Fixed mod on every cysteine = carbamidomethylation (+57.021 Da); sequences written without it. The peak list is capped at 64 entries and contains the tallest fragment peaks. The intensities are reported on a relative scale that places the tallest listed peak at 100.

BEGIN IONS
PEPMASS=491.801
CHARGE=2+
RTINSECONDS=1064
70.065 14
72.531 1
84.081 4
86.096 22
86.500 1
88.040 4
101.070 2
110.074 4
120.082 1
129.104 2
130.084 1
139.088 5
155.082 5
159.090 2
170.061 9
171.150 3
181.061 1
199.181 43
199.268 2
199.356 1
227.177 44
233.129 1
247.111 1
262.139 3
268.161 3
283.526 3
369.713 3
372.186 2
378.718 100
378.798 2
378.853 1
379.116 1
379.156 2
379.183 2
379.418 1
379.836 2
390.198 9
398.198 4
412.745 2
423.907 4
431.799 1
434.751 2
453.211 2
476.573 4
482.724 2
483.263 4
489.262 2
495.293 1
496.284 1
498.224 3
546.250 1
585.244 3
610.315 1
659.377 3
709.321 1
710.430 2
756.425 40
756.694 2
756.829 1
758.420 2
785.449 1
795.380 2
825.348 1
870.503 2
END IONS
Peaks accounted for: {"70.065": "imm(P)", "84.081": "imm(K-NH3)", "86.096": "imm(L/I)", "88.040": "imm(D)", "101.070": "imm(Q)", "130.084": "y1-NH3", "155.082": "internal PG", "199.181": "a2", "227.177": "b2", "262.139": "y2", "369.713": "y7-H2O++", "372.186": "y3-H2O", "378.718": "y7++", "390.198": "y3", "489.262": "y4", "495.293": "internal PGLVQ", "610.315": "internal PGLVQD", "659.377": "y6", "756.425": "y7"}
Proposed peptide: ILPGLVQDK - probable, 95%
Chemical formula: C45H79N11O13
Intensity explained: 75%
Bond coverage: 5 of 8
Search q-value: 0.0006
Precursor neutral mass: 981.587 Da

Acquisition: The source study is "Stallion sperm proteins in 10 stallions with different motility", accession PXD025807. The sample analysed here came from Equus caballus. Protease: trypsin. Note that fragmentation was by CID.